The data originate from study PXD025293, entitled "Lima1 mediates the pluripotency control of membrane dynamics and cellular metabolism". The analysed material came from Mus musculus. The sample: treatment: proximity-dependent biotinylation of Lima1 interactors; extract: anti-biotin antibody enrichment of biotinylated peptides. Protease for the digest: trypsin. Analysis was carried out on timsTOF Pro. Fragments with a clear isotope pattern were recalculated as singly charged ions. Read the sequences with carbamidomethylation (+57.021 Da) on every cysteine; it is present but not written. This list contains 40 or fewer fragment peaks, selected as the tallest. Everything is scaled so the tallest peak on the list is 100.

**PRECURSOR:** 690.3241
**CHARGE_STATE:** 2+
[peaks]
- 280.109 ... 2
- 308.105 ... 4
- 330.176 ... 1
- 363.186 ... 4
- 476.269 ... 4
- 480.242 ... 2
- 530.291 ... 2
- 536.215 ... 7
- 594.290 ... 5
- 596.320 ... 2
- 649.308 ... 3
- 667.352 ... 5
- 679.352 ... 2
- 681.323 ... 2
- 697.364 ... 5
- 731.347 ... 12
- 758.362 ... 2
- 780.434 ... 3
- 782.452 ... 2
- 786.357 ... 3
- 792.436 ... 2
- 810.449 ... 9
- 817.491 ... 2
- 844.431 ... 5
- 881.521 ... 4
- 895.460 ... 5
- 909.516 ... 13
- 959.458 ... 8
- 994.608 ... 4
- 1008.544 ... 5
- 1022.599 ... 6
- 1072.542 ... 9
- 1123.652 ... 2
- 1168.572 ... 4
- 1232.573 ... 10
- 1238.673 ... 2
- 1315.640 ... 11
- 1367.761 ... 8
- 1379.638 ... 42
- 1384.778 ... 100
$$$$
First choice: FCLDIHNM(ox)SVK
Probability correct: 99%
Also possible: none found
Modified residues: oxidation on M8 | Intensity explained: 42% | Observed mass: 1378.634 Da | Peptide ends: one end was not made by the enzyme
Identified fragments: 280.109 (a2) | 308.105 (b2) | 480.242 (y4) | 530.291 (y5-CH4SO) | 536.215 (b4) | 594.290 (y5) | 667.352 (y6-CH4SO) | 681.323 (precursor-H2O++) | 731.347 (y6) | 758.362 (a6) | 780.434 (y7-CH4SO) | 786.357 (b6) | 844.431 (y7) | 895.460 (y8-CH4SO) | 959.458 (y8) | 1008.544 (y9-CH4SO) | 1072.542 (y9) | 1168.572 (y10-CH4SO) | 1232.573 (y10) | 1379.638 (precursor)